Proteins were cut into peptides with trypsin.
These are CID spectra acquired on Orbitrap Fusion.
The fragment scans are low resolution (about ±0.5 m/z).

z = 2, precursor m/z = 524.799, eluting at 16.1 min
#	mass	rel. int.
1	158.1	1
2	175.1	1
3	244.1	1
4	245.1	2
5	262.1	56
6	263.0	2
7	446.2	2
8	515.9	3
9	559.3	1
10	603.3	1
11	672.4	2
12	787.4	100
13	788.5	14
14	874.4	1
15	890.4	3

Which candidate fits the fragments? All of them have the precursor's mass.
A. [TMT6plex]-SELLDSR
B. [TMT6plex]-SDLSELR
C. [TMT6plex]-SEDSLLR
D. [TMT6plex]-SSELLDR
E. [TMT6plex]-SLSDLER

A: [TMT6plex]-SELLDSR.

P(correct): 99%
Peak annotations: 175.1 y1 +R | 262.1 y2 +S | 603.3 y5 +LLD | 446.2 b2 +[TMT6plex]-SE | 559.3 b3 +L | 672.4 b4 +L | 787.4 b5 +D | 874.4 b6 +S | 158.1 y1-NH3 | 244.1 y2-H2O | 245.1 y2-NH3 | 515.9 parent-H2O^2+ | 788.5 b5 isotope